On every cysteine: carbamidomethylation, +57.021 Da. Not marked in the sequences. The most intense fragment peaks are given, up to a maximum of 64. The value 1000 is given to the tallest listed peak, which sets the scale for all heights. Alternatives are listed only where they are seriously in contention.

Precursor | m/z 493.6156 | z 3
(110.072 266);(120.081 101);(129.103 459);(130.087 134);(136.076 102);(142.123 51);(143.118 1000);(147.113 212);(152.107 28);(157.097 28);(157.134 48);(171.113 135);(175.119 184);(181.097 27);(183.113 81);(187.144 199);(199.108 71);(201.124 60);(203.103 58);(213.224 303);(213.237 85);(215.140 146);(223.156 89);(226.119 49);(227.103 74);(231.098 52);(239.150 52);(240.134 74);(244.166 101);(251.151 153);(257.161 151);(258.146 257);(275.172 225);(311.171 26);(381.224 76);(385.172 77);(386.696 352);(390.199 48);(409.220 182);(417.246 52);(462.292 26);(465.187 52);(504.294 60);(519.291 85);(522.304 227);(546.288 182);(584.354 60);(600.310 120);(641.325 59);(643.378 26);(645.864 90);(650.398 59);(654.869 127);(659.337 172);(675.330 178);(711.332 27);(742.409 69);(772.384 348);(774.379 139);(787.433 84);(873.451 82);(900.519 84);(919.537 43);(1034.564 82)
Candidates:
1) GIGTLHLKPTAN(+0.98)QK	99%
PTMs: deamidation on N12; Chemical formula: C65H111N19O20; Theoretical neutral mass: 1477.8253 Da; Precursor error: -0.2 ppm; Bond coverage: 8 of 13; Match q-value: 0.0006
Annotated peaks:
(110.072 266) (immonium H);(120.081 101) (unassigned);(129.103 459) (y1-H2O);(130.087 134) (y1-NH3);(136.076 102) (unassigned);(142.123 51) (unassigned);(143.118 1000) (a2);(147.113 212) (y1);(152.107 28) (unassigned);(157.097 28) (unassigned);(157.134 48) (unassigned);(171.113 135) (b2);(175.119 184) (unassigned);(181.097 27) (unassigned);(183.113 81) (unassigned);(187.144 199) (unassigned);(199.108 71) (unassigned);(201.124 60) (unassigned);(203.103 58) (unassigned);(213.224 303) (unassigned);(213.237 85) (unassigned);(215.140 146) (unassigned);(223.156 89) (unassigned);(226.119 49) (unassigned);(227.103 74) (unassigned);(231.098 52) (unassigned);(239.150 52) (unassigned);(240.134 74) (unassigned);(244.166 101) (unassigned);(251.151 153) (unassigned);(257.161 151) (y2-H2O);(258.146 257) (y2-NH3);(275.172 225) (y2);(311.171 26) (b4-H2O);(381.224 76) (unassigned);(385.172 77) (internal PTAN(+0.98));(386.696 352) (unassigned);(390.199 48) (y3);(409.220 182) (internal GTLH);(417.246 52) (unassigned);(462.292 26) (unassigned);(465.187 52) (unassigned);(504.294 60) (unassigned);(519.291 85) (y9^2);(522.304 227) (unassigned);(546.288 182) (unassigned);(584.354 60) (unassigned);(600.310 120) (unassigned);(641.325 59) (y6-H2O);(643.378 26) (unassigned);(645.864 90) (y12-H2O^2);(650.398 59) (unassigned);(654.869 127) (y12^2);(659.337 172) (y6);(675.330 178) (unassigned);(711.332 27) (unassigned);(742.409 69) (unassigned);(772.384 348) (unassigned);(774.379 139) (unassigned);(787.433 84) (y7);(873.451 82) (unassigned);(900.519 84) (y8);(919.537 43) (unassigned);(1034.564 82) (unassigned)

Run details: Antibody cross-linked to CNBr-activated Sepharose 4B, pull-down from membrane or nuclear extracts; target band excised from Coomassie-stained SDS-PAGE, in-gel digested; LC-MS/MS on Q Exactive or LTQ Orbitrap Velos. Sample conditions: material: SDS-PAGE gel band of immunoprecipitate; treatment: immunoprecipitation with monoclonal antibody; extract: antibody pull-down, in-gel digest. For digestion, trypsin was used. The fragments were produced by HCD.